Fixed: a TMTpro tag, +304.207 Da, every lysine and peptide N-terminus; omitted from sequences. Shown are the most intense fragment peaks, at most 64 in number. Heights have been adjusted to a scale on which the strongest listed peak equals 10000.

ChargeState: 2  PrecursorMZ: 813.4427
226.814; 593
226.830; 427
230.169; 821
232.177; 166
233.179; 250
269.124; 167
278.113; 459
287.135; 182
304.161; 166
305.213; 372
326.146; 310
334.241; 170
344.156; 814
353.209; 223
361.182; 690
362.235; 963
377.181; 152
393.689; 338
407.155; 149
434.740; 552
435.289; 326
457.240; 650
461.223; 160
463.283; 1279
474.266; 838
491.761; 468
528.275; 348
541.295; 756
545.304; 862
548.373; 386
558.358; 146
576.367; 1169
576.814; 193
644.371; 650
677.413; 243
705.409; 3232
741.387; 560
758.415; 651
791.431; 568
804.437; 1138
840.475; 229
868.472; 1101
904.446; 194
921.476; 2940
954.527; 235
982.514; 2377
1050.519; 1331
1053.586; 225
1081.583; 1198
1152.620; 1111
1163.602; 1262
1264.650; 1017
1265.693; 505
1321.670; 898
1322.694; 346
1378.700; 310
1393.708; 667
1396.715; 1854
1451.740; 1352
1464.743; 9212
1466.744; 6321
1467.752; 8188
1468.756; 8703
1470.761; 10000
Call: GTIEYNVALGER (99%)
Molecular formula: C65[13C]7H117N17[15N]2O23 | Theoretical neutral mass: 1624.8745 Da | Explained intensity: 35% | Bond coverage: 10 of 11 | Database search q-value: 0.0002 | Source protein: Peptidoglycan-associated lipoprotein (pal, Q6MQ51) | Species: Bdellovibrio bacteriovorus | Order not fixed by the main ion series: E11-R12
Identified fragments: [(287.14, "y2-NH3"), (304.16, "y2"), (305.21, "cleaved tag"), (334.24, "a1"), (344.16, "y3-NH3"), (361.18, "y3"), (362.24, "b1"), (377.18, "internal YNV"), (407.16, "internal EYN"), (435.29, "a2"), (457.24, "y4-NH3"), (463.28, "b2"), (474.27, "y4"), (528.28, "y5-NH3"), (545.30, "y5"), (548.37, "a3"), (558.36, "b3-H2O"), (576.37, "b3"), (644.37, "y6"), (677.41, "a4"), (705.41, "b4"), (741.39, "y7-NH3"), (758.42, "y7"), (804.44, "precursor-H2O²⁺"), (840.48, "a5"), (868.47, "b5"), (904.45, "y8-NH3"), (921.48, "y8"), (982.51, "b6"), (1050.52, "y9"), (1053.59, "a7"), (1081.58, "b7"), (1152.62, "b8"), (1163.60, "y10"), (1264.65, "y11"), (1265.69, "b9")]

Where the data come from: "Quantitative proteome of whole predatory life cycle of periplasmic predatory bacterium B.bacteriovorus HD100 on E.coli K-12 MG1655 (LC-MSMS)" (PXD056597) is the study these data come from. The sample was sourced from Bdellovibrio bacteriovorus HD100. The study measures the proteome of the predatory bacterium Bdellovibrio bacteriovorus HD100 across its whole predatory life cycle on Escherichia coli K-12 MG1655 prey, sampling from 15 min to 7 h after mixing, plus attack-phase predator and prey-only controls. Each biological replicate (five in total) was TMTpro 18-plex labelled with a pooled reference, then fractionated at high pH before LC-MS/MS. Recorded for this sample: strain: HD100 and K-12 MG1655; material: cell pellet; genotype: wild type; medium: Ca/HEPES buffer. Protease: trypsin. Mass spectrometer: Orbitrap Fusion Lumos.